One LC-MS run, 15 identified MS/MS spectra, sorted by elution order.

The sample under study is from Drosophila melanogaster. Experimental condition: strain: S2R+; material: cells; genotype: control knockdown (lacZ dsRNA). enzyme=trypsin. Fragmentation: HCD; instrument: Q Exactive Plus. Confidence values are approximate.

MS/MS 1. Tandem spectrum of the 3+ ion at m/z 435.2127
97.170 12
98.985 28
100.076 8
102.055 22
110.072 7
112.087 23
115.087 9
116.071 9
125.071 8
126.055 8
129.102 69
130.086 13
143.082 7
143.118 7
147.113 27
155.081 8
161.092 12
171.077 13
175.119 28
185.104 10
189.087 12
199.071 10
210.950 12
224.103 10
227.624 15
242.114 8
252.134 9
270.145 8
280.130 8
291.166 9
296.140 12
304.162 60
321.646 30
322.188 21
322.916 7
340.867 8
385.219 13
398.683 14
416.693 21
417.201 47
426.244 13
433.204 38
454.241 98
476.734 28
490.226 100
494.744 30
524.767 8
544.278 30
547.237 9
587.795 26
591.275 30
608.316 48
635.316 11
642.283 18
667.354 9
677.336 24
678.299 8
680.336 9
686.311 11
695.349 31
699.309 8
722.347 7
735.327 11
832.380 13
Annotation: 102.055 a1; 112.087 immonium R-NH3; 155.081 internal PG; 175.119 y1; 189.087 a2; 199.071 b2-H2O; 224.103 internal PGS-H2O; 227.624 b4-H2O²⁺; 242.114 internal PGS; 296.140 y5²⁺; 304.162 y2; 416.693 y8²⁺; 433.204 y3; 454.241 b4-H2O; 490.226 y4; 494.744 y9²⁺; 544.278 y10²⁺; 587.795 y11²⁺; 591.275 y5; 608.316 b6-H2O; 678.299 y6; 695.349 b7-H2O; 735.327 y7; 832.380 y8
Possible sequences:
1) ESVRPGSTGEER [99%]

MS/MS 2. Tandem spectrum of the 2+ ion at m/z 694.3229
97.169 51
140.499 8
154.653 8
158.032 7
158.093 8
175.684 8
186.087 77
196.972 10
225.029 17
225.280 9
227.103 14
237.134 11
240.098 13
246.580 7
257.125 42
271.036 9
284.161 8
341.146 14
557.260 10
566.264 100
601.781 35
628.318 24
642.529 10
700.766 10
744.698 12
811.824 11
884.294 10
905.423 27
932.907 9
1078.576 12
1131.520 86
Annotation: 158.093 a2; 186.087 b2; 227.103 internal PE; 240.098 b3-NH3; 257.125 b3; 341.146 internal PEN; 557.260 y10-H2O²⁺; 566.264 y10²⁺; 601.781 y11²⁺; 628.318 y6; 905.423 y8; 1131.520 y10
Possible sequences:
1) NAAPENYGSATHR [90%]

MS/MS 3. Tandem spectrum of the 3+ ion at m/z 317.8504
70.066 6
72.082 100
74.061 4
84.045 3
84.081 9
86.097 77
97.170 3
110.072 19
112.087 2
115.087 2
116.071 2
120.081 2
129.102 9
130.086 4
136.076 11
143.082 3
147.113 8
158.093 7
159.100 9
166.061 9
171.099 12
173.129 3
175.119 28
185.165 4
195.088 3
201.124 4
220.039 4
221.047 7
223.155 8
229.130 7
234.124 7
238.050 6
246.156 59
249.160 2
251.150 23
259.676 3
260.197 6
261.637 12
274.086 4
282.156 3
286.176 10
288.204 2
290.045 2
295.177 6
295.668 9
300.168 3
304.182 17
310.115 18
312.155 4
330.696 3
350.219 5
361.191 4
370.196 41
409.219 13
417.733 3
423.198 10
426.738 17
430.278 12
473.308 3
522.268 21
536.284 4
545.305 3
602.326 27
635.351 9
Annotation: 72.082 immonium V; 86.097 immonium L/I; 110.072 immonium H; 112.087 immonium R-NH3; 115.087 internal AA-CO; 143.082 internal AA; 158.093 y1-NH3; 159.100 y3²⁺; 175.119 y1; 185.165 a2; 195.088 internal HG; 223.155 internal LH-CO; 229.130 y2-NH3; 246.156 y2; 251.150 internal LH; 261.637 b5²⁺; 300.168 y3-NH3; 310.115 internal HGD; 350.219 b3; 361.191 y7-H2O²⁺; 370.196 y7²⁺; 417.733 y8-H2O²⁺; 423.198 internal LHGD; 426.738 y8²⁺; 430.278 y4; 522.268 b5; 545.305 y5; 602.326 y6; 635.351 b6
Possible sequences:
1) VLHGDLAAR [99%]

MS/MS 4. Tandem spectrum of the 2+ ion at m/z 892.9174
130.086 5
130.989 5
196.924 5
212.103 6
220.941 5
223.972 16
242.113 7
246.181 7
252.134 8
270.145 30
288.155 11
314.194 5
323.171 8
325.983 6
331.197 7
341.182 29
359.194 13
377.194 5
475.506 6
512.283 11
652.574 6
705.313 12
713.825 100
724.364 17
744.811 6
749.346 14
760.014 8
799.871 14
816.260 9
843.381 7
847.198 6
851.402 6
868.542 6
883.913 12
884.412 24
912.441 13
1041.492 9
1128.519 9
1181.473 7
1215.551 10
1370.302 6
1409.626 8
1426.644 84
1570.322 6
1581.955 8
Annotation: 130.086 y1-NH3; 212.103 internal PN; 246.181 y2; 270.145 b3-H2O; 288.155 b3; 331.197 a4; 341.182 b4-H2O; 359.194 b4; 512.283 y4; 705.313 y13-NH3²⁺; 713.825 y13²⁺; 724.364 y6; 749.346 y14²⁺; 799.871 y15²⁺; 843.381 y16²⁺; 883.913 precursor-H2O²⁺; 884.412 precursor-NH3²⁺; 912.441 y8; 1041.492 y9; 1128.519 y10; 1215.551 y11; 1409.626 y13-NH3; 1426.644 y13
Possible sequences:
1) VSTAPNSSESTPDHEVK [99%]

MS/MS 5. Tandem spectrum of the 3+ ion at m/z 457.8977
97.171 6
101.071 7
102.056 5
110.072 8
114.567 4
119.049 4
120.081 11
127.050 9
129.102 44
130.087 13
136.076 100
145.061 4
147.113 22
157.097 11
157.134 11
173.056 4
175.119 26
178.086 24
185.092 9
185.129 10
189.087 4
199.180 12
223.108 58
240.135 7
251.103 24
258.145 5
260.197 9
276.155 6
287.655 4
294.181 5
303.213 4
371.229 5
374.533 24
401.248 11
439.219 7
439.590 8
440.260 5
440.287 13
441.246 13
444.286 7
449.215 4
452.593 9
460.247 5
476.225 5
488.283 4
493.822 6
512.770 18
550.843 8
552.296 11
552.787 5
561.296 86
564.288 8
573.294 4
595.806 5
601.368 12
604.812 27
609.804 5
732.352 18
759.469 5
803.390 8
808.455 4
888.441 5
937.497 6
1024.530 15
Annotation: 101.071 immonium Q; 102.056 immonium E; 129.102 y1-H2O; 130.087 y1-NH3; 136.076 immonium Y; 147.113 y1; 157.097 internal SP-CO; 185.092 internal SP; 223.108 a2; 251.103 b2; 258.145 y2-H2O; 276.155 y2; 374.533 y9³⁺; 439.219 y3; 460.247 y7-H2O²⁺; 512.770 y8²⁺; 552.787 y9-NH3²⁺; 561.296 y9²⁺; 595.806 y10-H2O²⁺; 604.812 y10²⁺; 808.455 y6; 937.497 y7; 1024.530 y8
Possible sequences:
1) YSPSEQKLYEK [99%]

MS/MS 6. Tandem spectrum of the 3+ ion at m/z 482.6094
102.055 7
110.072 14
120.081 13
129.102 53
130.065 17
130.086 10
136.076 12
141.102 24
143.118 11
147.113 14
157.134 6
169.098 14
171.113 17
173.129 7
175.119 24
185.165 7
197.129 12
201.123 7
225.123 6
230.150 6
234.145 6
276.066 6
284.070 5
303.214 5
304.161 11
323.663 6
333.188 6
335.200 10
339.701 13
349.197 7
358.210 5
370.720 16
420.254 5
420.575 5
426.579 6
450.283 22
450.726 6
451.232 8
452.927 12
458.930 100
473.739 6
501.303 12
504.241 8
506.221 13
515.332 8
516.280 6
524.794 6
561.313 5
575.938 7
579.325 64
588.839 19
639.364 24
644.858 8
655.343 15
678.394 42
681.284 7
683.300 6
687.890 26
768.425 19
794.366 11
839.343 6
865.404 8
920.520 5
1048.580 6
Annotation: 102.055 immonium E; 120.081 immonium F; 129.102 y1-H2O; 130.086 y1-NH3; 141.102 a2; 147.113 y1; 169.098 b2; 230.150 internal TK; 303.214 y2; 339.701 y5²⁺; 358.210 internal TKQ; 426.579 y10³⁺; 450.283 y3; 458.930 y11³⁺; 516.280 y8-NH3²⁺; 524.794 y8²⁺; 561.313 y4-H2O; 579.325 y4; 588.839 y9²⁺; 639.364 y10²⁺; 655.343 b6; 678.394 y5; 687.890 y11²⁺; 768.425 b7; 920.520 y7; 1048.580 y8
Possible sequences:
1) APTKQELVEFRK [99%]

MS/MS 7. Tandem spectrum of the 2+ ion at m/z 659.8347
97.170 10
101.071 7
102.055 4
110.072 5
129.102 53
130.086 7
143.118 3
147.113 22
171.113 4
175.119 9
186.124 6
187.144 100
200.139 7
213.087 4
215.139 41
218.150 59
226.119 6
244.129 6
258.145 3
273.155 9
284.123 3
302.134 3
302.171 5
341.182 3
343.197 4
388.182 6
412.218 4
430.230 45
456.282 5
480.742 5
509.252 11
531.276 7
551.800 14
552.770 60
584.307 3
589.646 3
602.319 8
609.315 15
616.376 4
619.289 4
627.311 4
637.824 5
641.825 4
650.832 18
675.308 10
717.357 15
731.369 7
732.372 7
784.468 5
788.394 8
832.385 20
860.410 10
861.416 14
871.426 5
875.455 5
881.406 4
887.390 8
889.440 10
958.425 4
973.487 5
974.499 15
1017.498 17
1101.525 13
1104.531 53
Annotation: 129.102 y1-H2O; 130.086 y1-NH3; 147.113 y1; 186.124 internal GK; 187.144 a2; 200.139 y2-H2O; 213.087 internal PD; 215.139 b2; 218.150 y2; 244.129 internal KD; 258.145 internal LSG; 273.155 internal SGK; 284.123 internal PDA; 302.171 b3; 341.182 b4-H2O; 388.182 internal SGKD; 412.218 y4-H2O; 430.230 y4; 480.742 y8²⁺; 509.252 y9²⁺; 531.276 y5; 552.770 y10²⁺; 584.307 b6-H2O; 602.319 b6; 609.315 y11²⁺; 650.832 precursor-H2O²⁺; 717.357 y6; 788.394 b7; 832.385 y7; 871.426 b8-H2O; 889.440 b8; 1017.498 y9; 1101.525 b10; 1104.531 y10
Possible sequences:
1) TLSGKDWTPDAK [99%]

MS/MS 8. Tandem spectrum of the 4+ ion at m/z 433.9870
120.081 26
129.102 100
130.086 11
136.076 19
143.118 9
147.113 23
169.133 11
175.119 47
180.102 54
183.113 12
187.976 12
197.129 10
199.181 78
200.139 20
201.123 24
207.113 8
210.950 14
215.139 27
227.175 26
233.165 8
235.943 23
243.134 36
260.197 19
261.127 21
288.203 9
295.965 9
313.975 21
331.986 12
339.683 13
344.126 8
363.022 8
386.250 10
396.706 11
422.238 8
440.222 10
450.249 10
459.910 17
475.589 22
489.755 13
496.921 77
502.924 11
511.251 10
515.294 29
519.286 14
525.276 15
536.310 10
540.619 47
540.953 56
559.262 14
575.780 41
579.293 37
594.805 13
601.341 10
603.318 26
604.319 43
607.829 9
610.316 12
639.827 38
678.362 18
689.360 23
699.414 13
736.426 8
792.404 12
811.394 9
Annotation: 175.119 y1; 199.181 a2; 227.175 b2; 339.683 y5²⁺; 386.250 y3-CH4SO; 396.706 y6²⁺; 440.222 y7²⁺; 450.249 y3; 459.910 y12³⁺; 489.755 y8²⁺; 502.924 y13³⁺; 515.294 y4-CH4SO; 519.286 b10-H2O²⁺; 540.619 y14³⁺; 540.953 y14³⁺ 13C; 575.780 y10²⁺; 579.293 y4; 607.829 y11-CH4SO²⁺; 639.827 y11²⁺; 678.362 y5; 689.360 y12²⁺; 792.404 y6
Possible sequences:
1) ILEVKGDVSNVEM[Oxidation]KR [99%]

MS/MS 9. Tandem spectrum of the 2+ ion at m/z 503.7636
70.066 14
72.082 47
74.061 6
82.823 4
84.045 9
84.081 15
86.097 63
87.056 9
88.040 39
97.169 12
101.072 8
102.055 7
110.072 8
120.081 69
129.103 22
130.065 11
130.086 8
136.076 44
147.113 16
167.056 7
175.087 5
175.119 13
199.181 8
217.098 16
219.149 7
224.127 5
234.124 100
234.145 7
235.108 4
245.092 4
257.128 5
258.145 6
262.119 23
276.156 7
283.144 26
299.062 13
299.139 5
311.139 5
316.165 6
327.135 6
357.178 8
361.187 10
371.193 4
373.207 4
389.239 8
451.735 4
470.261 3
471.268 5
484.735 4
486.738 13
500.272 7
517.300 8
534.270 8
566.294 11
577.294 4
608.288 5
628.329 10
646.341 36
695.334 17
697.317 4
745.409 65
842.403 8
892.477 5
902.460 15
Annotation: 72.082 immonium V; 84.045 immonium E-H2O; 84.081 immonium K-NH3; 86.097 immonium L/I; 87.056 a1; 101.072 immonium Q; 102.055 immonium E; 120.081 immonium F; 129.103 y1-H2O; 130.086 y1-NH3; 147.113 y1; 234.124 a2; 245.092 b2-NH3; 258.145 y2-H2O; 262.119 b2; 276.156 y2; 357.178 internal VEQ; 361.187 b3; 371.193 internal EQL; 373.207 y6²⁺; 389.239 y3; 470.261 internal VEQL; 500.272 y4-NH3; 517.300 y4; 628.329 y5-H2O; 646.341 y5; 745.409 y6; 842.403 b7-H2O; 892.477 y7
Possible sequences:
1) NFVEQLEK [99%]

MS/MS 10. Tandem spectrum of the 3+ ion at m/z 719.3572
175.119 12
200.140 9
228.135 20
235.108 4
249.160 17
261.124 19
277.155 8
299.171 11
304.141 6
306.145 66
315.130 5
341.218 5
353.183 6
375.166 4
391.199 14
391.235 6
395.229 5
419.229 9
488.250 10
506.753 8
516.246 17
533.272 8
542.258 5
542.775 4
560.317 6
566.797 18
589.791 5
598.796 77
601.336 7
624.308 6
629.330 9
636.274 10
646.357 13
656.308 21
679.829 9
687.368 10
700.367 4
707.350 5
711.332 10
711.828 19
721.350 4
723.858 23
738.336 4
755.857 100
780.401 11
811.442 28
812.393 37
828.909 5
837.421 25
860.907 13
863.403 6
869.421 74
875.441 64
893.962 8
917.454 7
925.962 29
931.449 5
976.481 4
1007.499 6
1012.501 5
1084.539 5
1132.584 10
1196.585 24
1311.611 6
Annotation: 175.119 y1; 200.140 internal LN-CO; 228.135 internal LN; 235.108 internal AY; 249.160 internal YL-CO; 277.155 internal YL; 299.171 internal NLA; 306.145 b3; 315.130 internal AQD; 341.218 internal LNL; 391.199 internal YLN; 391.235 a4; 419.229 b4; 506.753 y9²⁺; 516.246 b5-NH3; 533.272 b5; 560.317 y5; 566.797 y11-CH4SO²⁺; 589.791 y11-H2O²⁺; 598.796 y11²⁺; 624.308 y12-CH4SO²⁺; 629.330 b6-NH3; 646.357 b6; 656.308 y12²⁺; 700.367 b7-NH3; 707.350 y6; 711.332 y13-H2O²⁺; 711.828 y13-NH3²⁺; 723.858 y14-CH4SO²⁺; 755.857 y14²⁺; 780.401 y15-CH4SO²⁺; 811.442 y8-CH4SO; 812.393 y15²⁺; 837.421 y16-CH4SO²⁺; 860.907 y16-NH3²⁺; 869.421 y16²⁺; 875.441 y8; 893.962 y17-CH4SO²⁺; 917.454 y17-NH3²⁺; 925.962 y17²⁺; 1007.499 y18²⁺; 1012.501 y9; 1132.584 y11-CH4SO; 1196.585 y11; 1311.611 y12
Possible sequences:
1) AAYLNLAQDPSHPAM[Oxidation]SLNAR [99%]

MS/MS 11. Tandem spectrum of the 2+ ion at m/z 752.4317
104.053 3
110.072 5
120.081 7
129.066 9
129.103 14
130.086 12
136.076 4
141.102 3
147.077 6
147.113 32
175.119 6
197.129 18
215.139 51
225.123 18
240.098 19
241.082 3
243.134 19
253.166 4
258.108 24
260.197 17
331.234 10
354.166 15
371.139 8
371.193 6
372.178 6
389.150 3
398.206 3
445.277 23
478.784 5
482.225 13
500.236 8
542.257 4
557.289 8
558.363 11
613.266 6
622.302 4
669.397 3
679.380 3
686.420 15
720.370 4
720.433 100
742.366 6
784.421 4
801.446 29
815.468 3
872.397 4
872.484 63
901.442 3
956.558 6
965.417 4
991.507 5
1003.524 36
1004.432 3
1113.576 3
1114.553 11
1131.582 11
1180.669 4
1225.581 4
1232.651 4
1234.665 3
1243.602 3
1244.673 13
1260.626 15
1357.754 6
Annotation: 104.053 immonium M; 129.103 y1-H2O; 130.086 y1-NH3; 147.113 y1; 253.166 b2-NH3; 260.197 y2; 478.784 b8²⁺; 679.380 b12²⁺; 720.433 precursor-CH4SO²⁺; 815.468 y8-CH4SO; 956.558 b8; 1180.669 b11-CH4SO; 1234.665 y11; 1244.673 b11; 1357.754 b12
Possible sequences:
1) LREILM[Oxidation]LASSNIK [90%]
Further peaks fit a co-eluting peptide: EIEQMADQINAIK/2 at m/z 751.88, with 243.134 b2; 331.234 y3; 372.178 b3; 445.277 y4; 500.236 b4; 558.363 y5; 686.420 y6; 801.446 y7; 872.484 y8; 1003.524 y9; 1131.582 y10; 1260.626 y11

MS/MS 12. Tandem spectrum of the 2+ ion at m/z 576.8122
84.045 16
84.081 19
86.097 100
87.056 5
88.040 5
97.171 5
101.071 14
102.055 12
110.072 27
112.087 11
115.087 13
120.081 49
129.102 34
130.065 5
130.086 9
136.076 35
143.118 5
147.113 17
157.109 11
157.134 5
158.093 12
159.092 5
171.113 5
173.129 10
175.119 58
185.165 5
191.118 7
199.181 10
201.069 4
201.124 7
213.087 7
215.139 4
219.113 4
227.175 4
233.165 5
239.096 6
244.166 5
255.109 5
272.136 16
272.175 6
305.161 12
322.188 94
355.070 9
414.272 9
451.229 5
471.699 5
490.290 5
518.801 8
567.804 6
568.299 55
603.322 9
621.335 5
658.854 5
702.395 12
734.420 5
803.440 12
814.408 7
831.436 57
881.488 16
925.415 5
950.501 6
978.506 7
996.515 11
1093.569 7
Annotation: 84.045 immonium E-H2O; 86.097 immonium L/I; 88.040 immonium D; 102.055 immonium E; 112.087 immonium R-NH3; 120.081 immonium F; 143.118 internal AV-CO; 157.109 y1-H2O; 158.093 y1-NH3; 171.113 internal AV; 175.119 y1; 255.109 b2-NH3; 272.136 b2; 305.161 y2-NH3; 322.188 y2; 451.229 y3; 567.804 precursor-H2O²⁺; 568.299 precursor-NH3²⁺; 603.322 b5; 621.335 y5; 702.395 b6; 734.420 y6; 803.440 a7; 814.408 b7-NH3; 831.436 b7; 881.488 y7; 978.506 b8; 996.515 y8
Possible sequences:
1) RDFLAVEFR [99%]

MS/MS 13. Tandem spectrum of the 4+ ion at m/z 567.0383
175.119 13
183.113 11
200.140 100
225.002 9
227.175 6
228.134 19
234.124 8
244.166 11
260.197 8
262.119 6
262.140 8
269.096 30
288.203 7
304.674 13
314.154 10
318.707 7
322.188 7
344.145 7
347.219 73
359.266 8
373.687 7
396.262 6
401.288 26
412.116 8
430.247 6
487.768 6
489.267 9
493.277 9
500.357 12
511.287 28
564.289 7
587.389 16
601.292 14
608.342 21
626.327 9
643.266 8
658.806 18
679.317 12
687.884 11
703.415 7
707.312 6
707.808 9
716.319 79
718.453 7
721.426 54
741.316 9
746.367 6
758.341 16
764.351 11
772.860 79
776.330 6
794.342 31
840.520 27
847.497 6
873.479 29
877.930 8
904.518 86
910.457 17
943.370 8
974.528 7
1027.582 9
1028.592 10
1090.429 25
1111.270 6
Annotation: 262.140 y2; 304.674 b6²⁺; 344.145 internal IDD; 396.262 b4; 489.267 y4; 493.277 b5-H2O; 511.287 b5; 601.292 y9²⁺; 608.342 b6; 626.327 y5; 658.806 y10²⁺; 703.415 b7-H2O; 707.312 y11-H2O²⁺; 707.808 y11-NH3²⁺; 716.319 y11²⁺; 721.426 b7; 764.351 y12-NH3²⁺; 772.860 y12²⁺; 877.930 y14²⁺; 910.457 y7
Possible sequences:
1) GPLKDPIIDDYQHFHNLDK [99%]
Further peaks fit a co-eluting peptide: NIGEM[Oxidation]VLVLK/2 at m/z 566.33, with 228.134 b2; 260.197 y2; 359.266 y3; 718.453 y6; 847.497 y7; 904.518 y8

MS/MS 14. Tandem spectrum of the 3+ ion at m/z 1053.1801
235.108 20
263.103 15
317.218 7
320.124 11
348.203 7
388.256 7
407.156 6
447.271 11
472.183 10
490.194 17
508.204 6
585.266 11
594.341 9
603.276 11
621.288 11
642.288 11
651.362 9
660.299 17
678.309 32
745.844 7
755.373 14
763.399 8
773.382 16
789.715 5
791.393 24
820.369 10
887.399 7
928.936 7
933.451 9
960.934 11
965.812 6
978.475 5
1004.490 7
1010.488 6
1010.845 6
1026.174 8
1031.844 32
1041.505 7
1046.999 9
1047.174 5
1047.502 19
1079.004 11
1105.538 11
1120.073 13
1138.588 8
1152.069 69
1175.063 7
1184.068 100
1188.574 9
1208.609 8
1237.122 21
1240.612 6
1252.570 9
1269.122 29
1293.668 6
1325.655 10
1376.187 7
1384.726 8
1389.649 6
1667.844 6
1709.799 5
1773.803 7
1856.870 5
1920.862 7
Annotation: 235.108 a2; 263.103 b2; 317.218 y3; 320.124 b3; 348.203 internal PLH; 388.256 y4; 407.156 b4; 447.271 internal PLHV; 490.194 b5-H2O; 508.204 b5; 594.341 internal PLHVF; 603.276 b6-H2O; 621.288 b6; 651.362 internal PLHVFG; 660.299 b7-H2O; 678.309 b7; 745.844 y13²⁺; 763.399 a8; 773.382 b8-H2O; 791.393 b8; 820.369 y7; 887.399 y16²⁺; 928.936 y17-CH4SO²⁺; 933.451 y8; 960.934 y17²⁺; 965.812 y27³⁺; 1004.490 y9; 1031.844 precursor-CH4SO³⁺; 1046.999 y19-CH4SO²⁺; 1047.174 precursor-H2O³⁺; 1047.502 precursor-NH3³⁺; 1079.004 y19²⁺; 1105.538 y10; 1138.588 b11; 1152.069 y21-CH4SO²⁺; 1175.063 y21-H2O²⁺; 1184.068 y21²⁺; 1188.574 y11-CH4SO; 1208.609 y22-CH4SO²⁺; 1237.122 y23-CH4SO²⁺; 1240.612 y22²⁺; 1252.570 y11; 1269.122 y23²⁺; 1293.668 y24-CH4SO²⁺; 1325.655 y24²⁺; 1376.187 y25²⁺; 1384.726 b13; 1667.844 b16; 1709.799 y16-CH4SO; 1773.803 y16; 1856.870 y17-CH4SO; 1920.862 y17
Possible sequences:
1) DFGSTLGIPLHVFGPETHM[Oxidation]TAIC[Nethylmaleimide]GM[Oxidation]ALGK [99%]

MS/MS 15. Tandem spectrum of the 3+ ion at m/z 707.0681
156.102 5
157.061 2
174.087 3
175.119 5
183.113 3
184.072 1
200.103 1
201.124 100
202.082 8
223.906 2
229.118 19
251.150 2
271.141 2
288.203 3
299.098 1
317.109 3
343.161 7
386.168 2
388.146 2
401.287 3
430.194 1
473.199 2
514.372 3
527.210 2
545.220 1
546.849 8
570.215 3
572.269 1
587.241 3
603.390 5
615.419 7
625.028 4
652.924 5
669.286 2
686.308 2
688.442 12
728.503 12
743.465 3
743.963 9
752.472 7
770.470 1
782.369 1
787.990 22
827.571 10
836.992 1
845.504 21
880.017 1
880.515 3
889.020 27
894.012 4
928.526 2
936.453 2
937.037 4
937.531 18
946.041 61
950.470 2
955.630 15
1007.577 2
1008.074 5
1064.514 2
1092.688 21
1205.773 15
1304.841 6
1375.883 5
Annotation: 174.087 internal NS-CO; 175.119 y1; 184.072 internal NS-H2O; 200.103 internal AQ; 201.124 a2; 202.082 internal NS; 229.118 b2; 251.150 internal LH; 271.141 internal AQA; 288.203 y2; 299.098 internal NSD-H2O; 317.109 internal NSD; 343.161 b3; 386.168 internal DAQA; 388.146 internal NSDA; 401.287 y3; 430.194 b4; 514.372 y4; 527.210 b5-H2O; 545.220 b5; 546.849 y9²⁺; 603.390 y10²⁺; 615.419 y5; 652.924 y11²⁺; 688.442 y12²⁺; 728.503 y6; 743.465 y13-H2O²⁺; 743.963 y13-NH3²⁺; 752.472 y13²⁺; 787.990 y14²⁺; 827.571 y7; 836.992 y15-NH3²⁺; 845.504 y15²⁺; 880.017 y16-H2O²⁺; 880.515 y16-NH3²⁺; 889.020 y16²⁺; 937.037 y17-H2O²⁺; 937.531 y17-NH3²⁺; 946.041 y17²⁺; 955.630 y8; 1092.688 y9; 1205.773 y10; 1304.841 y11; 1375.883 y12
Possible sequences:
1) DINSDAQAVLHQVITLLLR [99%]